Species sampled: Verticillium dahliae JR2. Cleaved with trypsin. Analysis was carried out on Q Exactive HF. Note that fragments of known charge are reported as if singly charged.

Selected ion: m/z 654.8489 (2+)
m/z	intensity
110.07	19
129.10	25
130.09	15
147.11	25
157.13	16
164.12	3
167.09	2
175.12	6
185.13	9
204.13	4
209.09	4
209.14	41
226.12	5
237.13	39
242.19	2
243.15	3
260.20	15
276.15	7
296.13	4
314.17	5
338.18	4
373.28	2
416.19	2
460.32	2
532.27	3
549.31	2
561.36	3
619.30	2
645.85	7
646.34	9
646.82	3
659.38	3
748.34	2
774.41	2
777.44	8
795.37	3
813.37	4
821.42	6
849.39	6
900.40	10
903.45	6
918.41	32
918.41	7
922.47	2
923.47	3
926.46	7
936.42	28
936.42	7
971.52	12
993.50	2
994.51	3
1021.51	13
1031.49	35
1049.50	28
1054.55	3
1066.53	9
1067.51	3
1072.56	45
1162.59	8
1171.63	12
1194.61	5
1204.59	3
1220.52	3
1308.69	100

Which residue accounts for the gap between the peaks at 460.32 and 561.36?
Spacing 101.04 -> threonine (T), residue mass 101.05.

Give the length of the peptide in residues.
11 amino acid residues.

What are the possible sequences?
HVTH[Carbamidomethyl]SETSLIK
ID confidence: very likely

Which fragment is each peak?
110.07  imm(H)
129.10  y1-H2O
130.09  y1-NH3
147.11  y1
209.14  a2
237.13  b2
242.19  y2-H2O
260.20  y2
296.13  internal TH[Carbamidomethyl]
338.18  b3
373.28  y3
416.19  b7-H2O 2+
460.32  y4
532.27  b4
561.36  y5
619.30  b5
645.85  precursor-H2O 2+
646.34  precursor-NH3 2+
748.34  b6
777.44  y7
849.39  b7
918.41  b8-H2O
936.42  b8
971.52  y8
1021.51  a9
1031.49  b9-H2O
1049.50  b9
1054.55  y9-H2O
1072.56  y9
1162.59  b10
1171.63  y10
1308.69  precursor

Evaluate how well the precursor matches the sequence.
Referenced to the computed m/z of 654.8490, the error is -0.1 ppm.